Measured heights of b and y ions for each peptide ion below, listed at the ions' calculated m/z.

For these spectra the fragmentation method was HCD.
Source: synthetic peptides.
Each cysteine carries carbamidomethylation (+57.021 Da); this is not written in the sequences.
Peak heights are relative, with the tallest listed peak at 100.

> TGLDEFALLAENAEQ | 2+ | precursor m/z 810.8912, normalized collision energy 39
147.076 100 y1+
159.076 11 b2+
272.160 11 b3+
276.119 14 y2+
347.156 5 y3+
387.187 28 b4+
461.199 3 y4+
516.230 10 b5+
590.242 1 y5+
661.279 1 y6+
663.298 4 b6+
734.336 16 b7+
774.363 1 y7+
847.420 11 b8+
960.504 3 b9+
1031.541 1 b10+

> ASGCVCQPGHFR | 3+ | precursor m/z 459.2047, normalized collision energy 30
159.076 16 b2+
175.119 10 y1+
307.164 9 y5++
322.187 12 y2+
376.129 2 b4+
451.208 14 y7++
459.246 24 y3+
500.743 14 y8++
516.268 12 y4+
580.758 7 y9++
609.269 8 y10++
613.320 100 y5+
652.785 6 y11++
741.379 20 y6+
901.410 35 y7+
1000.478 15 y8+

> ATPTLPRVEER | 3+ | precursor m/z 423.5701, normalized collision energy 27
173.092 8 b2+
175.119 2 y1+
304.162 5 y2+
393.217 5 y6++
433.204 1 y3+
449.759 9 y7++
500.283 29 y8++
532.273 1 y4+
548.809 100 y9++
599.333 1 y10++
785.426 1 y6+
999.558 1 y8+

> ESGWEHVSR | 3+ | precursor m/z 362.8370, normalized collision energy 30
175.119 40 y1+
249.643 78 y4++
262.151 68 y2+
314.164 34 y5++
361.219 97 y3+
407.204 40 y6++
435.714 74 y7++
479.230 15 y8++
498.278 100 y4+
627.321 95 y5+
813.400 2 y6+

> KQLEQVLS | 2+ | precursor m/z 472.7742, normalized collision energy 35
106.050 36 y1+
219.134 59 y2+
250.147 4 b4++
257.161 7 b2+
314.177 30 b5++
318.202 1 y3+
363.711 2 b6++
370.245 14 b3+
446.261 1 y4+
499.287 24 b4+
627.346 80 b5+
726.414 100 b6+
839.499 5 b7+

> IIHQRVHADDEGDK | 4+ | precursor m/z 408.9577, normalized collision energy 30
147.113 21 y1+
262.140 6 y2+
319.161 16 y3+
395.876 4 b10+++
448.204 14 y4+
469.552 100 y12+++
507.246 27 y13+++
535.796 4 b9++
563.231 9 y5+
593.310 17 b10++
635.295 21 y11++
678.258 5 y6+
703.824 9 y12++
749.295 5 y7+

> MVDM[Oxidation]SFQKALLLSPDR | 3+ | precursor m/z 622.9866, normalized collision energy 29
175.119 19 y1+
194.103 1 y3++
231.116 23 b2+
237.619 1 y4++
290.146 1 y2+
346.143 7 b3+
387.199 30 y3+
474.231 81 y4+
492.220 13 b8++
493.179 3 b4+
506.811 6 y9++
527.738 28 b9++
580.211 2 b5+
584.280 10 b10++
587.315 98 y5+
640.823 4 b11++
644.375 4 y11++
687.891 15 y12++
700.399 74 y6+
727.279 3 b6+
761.408 17 y13++
813.483 30 y7+
818.922 100 y14++
855.338 11 b7+
868.456 29 y15++
884.520 19 y8+
983.432 3 b8+
1012.615 5 y9+
1054.470 19 b9+
1140.674 3 y10+
1167.554 17 b10+
1280.638 5 b11+

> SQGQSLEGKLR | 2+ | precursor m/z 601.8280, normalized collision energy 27
175.119 15 y1+
216.098 82 b2+
273.119 20 b3+
288.203 13 y2+
401.178 12 b4+
401.743 3 y7++
416.298 3 y3+
465.772 7 y8++
473.319 33 y4+
488.210 5 b5+
494.283 77 y9++
558.312 18 y10++
715.446 24 y6+
730.337 3 b7+
787.358 1 b8+
802.478 61 y7+
915.453 2 b9+
930.537 13 y8+
987.558 100 y9+
1028.537 5 b10+

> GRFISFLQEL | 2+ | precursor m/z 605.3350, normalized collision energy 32
132.102 32 y1+
261.145 6 y2+
354.695 6 b6++
361.198 4 b3+
389.203 7 y3+
411.237 11 b7++
474.282 15 b4+
539.788 6 b9++
561.314 15 b5+
708.383 100 b6+
821.467 97 b7+
949.525 100 b8+
1078.568 19 b9+

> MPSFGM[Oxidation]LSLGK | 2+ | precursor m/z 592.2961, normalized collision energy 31
147.113 6 y1+
204.134 19 y2+
229.101 10 b2+
316.133 12 b3+
317.218 7 y3+
361.199 1 y7++
404.250 12 y4+
434.733 3 y8++
463.201 1 b4+
478.250 2 y9++
517.334 7 y5+
520.222 1 b5+
526.776 100 y10++
664.370 4 y6+
667.258 2 b6+
721.391 26 y7+
780.342 1 b7+
867.374 2 b8+
868.460 21 y8+
955.492 40 y9+
980.458 1 b9+
1037.479 1 b10+
1052.544 24 y10+

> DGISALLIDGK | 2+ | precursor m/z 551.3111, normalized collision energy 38
147.113 20 y1+
173.056 11 b2+
204.134 39 y2+
273.168 5 y5++
286.140 15 b3+
319.161 100 y3+
373.172 5 b4+
432.245 47 y4+
444.209 4 b5+
545.329 21 y5+
557.293 3 b6+
658.413 17 y6+
729.451 13 y7+
816.483 39 y8+